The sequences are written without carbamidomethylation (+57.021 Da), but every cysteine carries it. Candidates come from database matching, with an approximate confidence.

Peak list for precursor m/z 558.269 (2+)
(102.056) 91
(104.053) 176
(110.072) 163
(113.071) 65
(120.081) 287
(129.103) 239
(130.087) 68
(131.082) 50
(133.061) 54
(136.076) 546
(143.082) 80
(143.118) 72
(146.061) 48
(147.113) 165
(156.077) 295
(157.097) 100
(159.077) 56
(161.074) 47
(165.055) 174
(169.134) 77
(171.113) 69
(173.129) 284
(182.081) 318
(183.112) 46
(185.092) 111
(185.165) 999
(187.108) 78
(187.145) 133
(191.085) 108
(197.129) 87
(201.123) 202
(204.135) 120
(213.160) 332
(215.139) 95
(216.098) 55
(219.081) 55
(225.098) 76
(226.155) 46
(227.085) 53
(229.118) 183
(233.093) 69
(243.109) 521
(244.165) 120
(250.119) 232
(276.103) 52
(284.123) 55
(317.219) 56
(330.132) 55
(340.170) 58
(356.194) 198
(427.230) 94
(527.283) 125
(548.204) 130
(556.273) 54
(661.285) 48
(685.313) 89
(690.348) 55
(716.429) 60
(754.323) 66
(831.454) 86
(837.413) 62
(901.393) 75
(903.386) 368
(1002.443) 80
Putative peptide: IVSMEEAISH
Confidence in the match: 90%
Close rivals: none
PTMs: none
Chemical formula: C47H78N12O17S
Share of listed intensity explained: 39%
Termini: one end was not made by the enzyme
Order not fixed by the main ion series: I1-V2, S3-M4
Peaks accounted for: a2 = 185.165, y2 = 243.109, y8 = 903.386, b2 = 213.160, y1 = 156.077, y3 = 356.194, imm(M) = 104.053, imm(H) = 110.072, y4 = 427.230, imm(E) = 102.056, y6 = 685.313, y2-H2O = 225.098, int EEA = 330.132, y5 = 556.273

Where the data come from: Digestion enzyme: trypsin. Acquisition details: instrument Q Exactive HF, fragmentation HCD.